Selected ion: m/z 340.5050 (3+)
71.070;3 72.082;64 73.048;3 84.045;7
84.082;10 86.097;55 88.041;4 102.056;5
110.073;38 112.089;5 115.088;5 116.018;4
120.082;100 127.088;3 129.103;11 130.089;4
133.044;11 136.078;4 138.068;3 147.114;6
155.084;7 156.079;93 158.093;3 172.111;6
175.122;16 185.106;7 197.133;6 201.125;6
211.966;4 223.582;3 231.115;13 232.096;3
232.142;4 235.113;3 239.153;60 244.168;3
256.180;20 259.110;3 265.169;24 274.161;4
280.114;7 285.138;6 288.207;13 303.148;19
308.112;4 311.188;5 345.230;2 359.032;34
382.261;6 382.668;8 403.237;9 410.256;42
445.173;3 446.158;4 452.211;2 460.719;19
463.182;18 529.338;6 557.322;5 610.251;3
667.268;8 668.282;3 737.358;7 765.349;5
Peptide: VRPGFC[Carbamidomethyl]FH
Probability correct: 99%
Modifications: carbamidomethylation on C6; Molecular formula: C47H66N14O10S; Monoisotopic mass: 1018.4807 Da; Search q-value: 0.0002; Species: Homo sapiens; Peptide ends: one end was not made by the enzyme
Identified fragments:
156.079 y1
303.148 y2
463.182 y3
232.096 y3^2
610.251 y4
667.268 y5
382.668 y6^2
460.719 y7^2
256.180 b2
410.256 b4
557.322 b5
138.068 y1-H2O
285.138 y2-H2O
445.173 y3-H2O
239.153 b2-NH3
382.261 a4
127.088 internal PG-CO
155.084 internal PG
280.114 internal FC[Carbamidomethyl]-CO
308.112 internal FC[Carbamidomethyl]
311.188 internal RPG
72.082 imm. V
110.073 imm. H
112.089 imm. R-NH3
120.082 imm. F
133.044 imm. C(cam)

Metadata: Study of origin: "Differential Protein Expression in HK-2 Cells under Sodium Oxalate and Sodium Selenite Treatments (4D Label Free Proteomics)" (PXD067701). Sample: Homo sapiens. Experimental condition: strain: HK-2; material: cells. Digestion enzyme: trypsin. Measured on Q Exactive (HCD).